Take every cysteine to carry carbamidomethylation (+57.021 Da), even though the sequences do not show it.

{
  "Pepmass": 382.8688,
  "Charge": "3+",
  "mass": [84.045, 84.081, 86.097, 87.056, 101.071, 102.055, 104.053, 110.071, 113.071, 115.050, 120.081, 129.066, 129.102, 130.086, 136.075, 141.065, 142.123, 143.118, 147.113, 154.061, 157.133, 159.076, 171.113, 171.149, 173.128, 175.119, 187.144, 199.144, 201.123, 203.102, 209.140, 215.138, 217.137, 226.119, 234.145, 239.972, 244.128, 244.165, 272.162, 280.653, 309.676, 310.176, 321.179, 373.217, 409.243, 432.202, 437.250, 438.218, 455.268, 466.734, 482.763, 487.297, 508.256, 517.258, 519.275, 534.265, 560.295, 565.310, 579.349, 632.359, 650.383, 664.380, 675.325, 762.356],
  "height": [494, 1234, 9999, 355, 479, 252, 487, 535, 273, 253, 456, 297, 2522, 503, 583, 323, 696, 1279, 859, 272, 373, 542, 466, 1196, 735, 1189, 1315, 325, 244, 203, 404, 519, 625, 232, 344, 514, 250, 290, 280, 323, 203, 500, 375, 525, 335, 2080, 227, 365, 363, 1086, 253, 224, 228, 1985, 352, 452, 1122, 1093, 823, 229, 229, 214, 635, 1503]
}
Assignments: 175.119 (y1); 432.202 (y3); 560.295 (y4); 280.653 (y4(2+)); 675.325 (y5); 762.356 (y6); 438.218 (y7(2+)); 466.734 (y8(2+)); 517.258 (y9(2+)); 215.138 (b2); 272.162 (b3); 508.256 (y9-H2O(2+)); 187.144 (a2); 244.165 (a3); 141.065 (internal TG-H2O); 143.118 (internal GL-CO); 159.076 (internal TG); 171.113 (internal GL); 173.128 (internal LS-CO); 201.123 (internal LS); 244.128 (internal DK); 84.081 (imm. K-NH3); 86.097 (imm. L/I)
Peptide matches: {"ITGLSDKPCR": "firm"}
Error: -1.5 ppm
Explained intensity: 58%
Bonds covered: 8 of 9
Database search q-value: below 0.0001
Neutral mass: 1145.585 Da
Order not fixed by the main ion series: P8-C9

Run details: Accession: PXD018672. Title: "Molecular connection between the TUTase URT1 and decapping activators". Taxon: Arabidopsis thaliana. Digestion: trypsin.